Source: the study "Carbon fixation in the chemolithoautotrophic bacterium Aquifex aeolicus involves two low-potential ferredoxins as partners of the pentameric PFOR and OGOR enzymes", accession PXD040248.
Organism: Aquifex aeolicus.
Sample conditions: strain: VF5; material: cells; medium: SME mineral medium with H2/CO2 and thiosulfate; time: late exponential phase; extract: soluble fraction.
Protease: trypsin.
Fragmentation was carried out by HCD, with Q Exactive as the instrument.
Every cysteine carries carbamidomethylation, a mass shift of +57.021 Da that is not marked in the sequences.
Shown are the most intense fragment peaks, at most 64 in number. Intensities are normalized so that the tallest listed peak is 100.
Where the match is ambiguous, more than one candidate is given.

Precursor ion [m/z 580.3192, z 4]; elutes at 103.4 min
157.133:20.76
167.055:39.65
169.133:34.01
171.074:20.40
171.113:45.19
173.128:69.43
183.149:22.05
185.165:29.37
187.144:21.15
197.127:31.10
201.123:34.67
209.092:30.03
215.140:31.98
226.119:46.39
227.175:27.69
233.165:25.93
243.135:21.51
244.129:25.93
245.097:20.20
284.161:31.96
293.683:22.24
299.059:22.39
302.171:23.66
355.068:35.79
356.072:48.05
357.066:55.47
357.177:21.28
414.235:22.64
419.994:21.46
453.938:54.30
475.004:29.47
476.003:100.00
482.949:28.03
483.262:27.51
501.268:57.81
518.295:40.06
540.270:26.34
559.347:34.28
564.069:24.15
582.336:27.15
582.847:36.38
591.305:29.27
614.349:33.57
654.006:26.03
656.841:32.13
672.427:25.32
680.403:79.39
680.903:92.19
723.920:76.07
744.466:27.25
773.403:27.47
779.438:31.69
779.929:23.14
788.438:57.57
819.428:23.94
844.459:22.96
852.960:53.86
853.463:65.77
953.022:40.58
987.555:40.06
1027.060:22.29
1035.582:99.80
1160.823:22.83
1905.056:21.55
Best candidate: DKGISIEESPVKPEHLAELVK, probability 0.99
Modified residues: none
Calculated mass: 2317.2529 Da
Precursor mass error: -2.3 ppm
Bond coverage: 12 of 20
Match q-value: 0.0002
Protein match: Aspartyl/glutamyl-tRNA(Asn/Gln) amidotransferase subunit B (gatB, O66766)
Residues: 357-377
Labelled peaks:
157.133:20.76 ?
167.055:39.65 ?
169.133:34.01 PV-CO internal
171.074:20.40 ?
171.113:45.19 GI internal
173.128:69.43 IS-CO internal
183.149:22.05 ?
185.165:29.37 ?
187.144:21.15 ?
197.127:31.10 PV internal
201.123:34.67 IS internal
209.092:30.03 ?
215.140:31.98 IE-CO internal
226.119:46.39 b2-H2O
227.175:27.69 ?
233.165:25.93 ?
243.135:21.51 IE internal
244.129:25.93 b2
245.097:20.20 ?
284.161:31.96 SPV internal
293.683:22.24 ?
299.059:22.39 ?
302.171:23.66 ?
355.068:35.79 ?
356.072:48.05 ?
357.066:55.47 ?
357.177:21.28 ?
414.235:22.64 b4
419.994:21.46 ?
453.938:54.30 y12^3
475.004:29.47 ?
476.003:100.00 ?
482.949:28.03 y13^3
483.262:27.51 ?
501.268:57.81 b5
518.295:40.06 y9^2
540.270:26.34 ?
559.347:34.28 y5
564.069:24.15 ?
582.336:27.15 y10^2
582.847:36.38 ?
591.305:29.27 ?
614.349:33.57 b6
654.006:26.03 b18^3
656.841:32.13 ?
672.427:25.32 y6
680.403:79.39 y12^2
680.903:92.19 y12^2 iso1
723.920:76.07 y13^2
744.466:27.25 ?
773.403:27.47 ?
779.438:31.69 y14-H2O^2
779.929:23.14 y14-NH3^2
788.438:57.57 y14^2
819.428:23.94 ?
844.459:22.96 ?
852.960:53.86 y15^2
853.463:65.77 y15^2 iso1
953.022:40.58 y17^2
987.555:40.06 ?
1027.060:22.29 ?
1035.582:99.80 y9
1160.823:22.83 ?
1905.056:21.55 ?